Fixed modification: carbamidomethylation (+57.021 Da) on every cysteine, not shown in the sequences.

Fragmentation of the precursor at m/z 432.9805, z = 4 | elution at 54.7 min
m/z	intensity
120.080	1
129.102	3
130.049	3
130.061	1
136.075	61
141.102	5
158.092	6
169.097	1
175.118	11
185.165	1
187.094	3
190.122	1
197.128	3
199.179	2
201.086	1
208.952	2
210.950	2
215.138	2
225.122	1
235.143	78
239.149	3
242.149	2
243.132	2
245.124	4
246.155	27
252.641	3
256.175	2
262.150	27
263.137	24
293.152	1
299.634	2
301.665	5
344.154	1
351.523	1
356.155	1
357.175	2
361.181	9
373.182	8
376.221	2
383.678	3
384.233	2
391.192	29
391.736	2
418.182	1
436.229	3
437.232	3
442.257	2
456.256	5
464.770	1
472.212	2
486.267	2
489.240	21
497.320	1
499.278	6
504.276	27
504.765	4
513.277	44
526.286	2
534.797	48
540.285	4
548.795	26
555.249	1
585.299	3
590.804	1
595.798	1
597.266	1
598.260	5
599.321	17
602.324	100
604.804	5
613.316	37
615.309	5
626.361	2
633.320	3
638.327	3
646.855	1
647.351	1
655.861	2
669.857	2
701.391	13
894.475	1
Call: VRQLERENAELESR - secure, 99%
Chemical formula: C70H121N25O26; Precursor mass error: +0.8 ppm; Bond coverage: 12 of 13; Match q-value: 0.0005; Protein match: Keratin, type I cuticular Ha6 (KRT36, O76013); Species: Homo sapiens; Residues the ladder does not order: V1-R2
Fragment assignments:
  120.080 b2-NH3++
  158.092 y1-NH3+
  175.118 y1+
  187.094 y3-H2O++
  239.149 b2-NH3+
  245.124 y2-NH3+
  252.641 y4++
  256.175 b2+
  262.150 y2+
  373.182 y3-H2O+
  384.233 b3+
  391.192 y3+
  391.736 b6++
  456.256 b7++
  486.267 y4-H2O+
  497.320 b4+
  504.276 y4+
  504.765 b8-NH3++
  513.277 b8++
  540.285 b9-NH3++
  548.795 b9++
  604.804 b10-NH3++
  613.316 b10++
  615.309 y5-H2O+
  626.361 b5+
  633.320 y5+
  669.857 b11++
  894.475 b7-NH3+

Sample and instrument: Species in the dataset: Homo sapiens and Mus musculus. Peptides were produced with trypsin as the protease. Run on Q Exactive.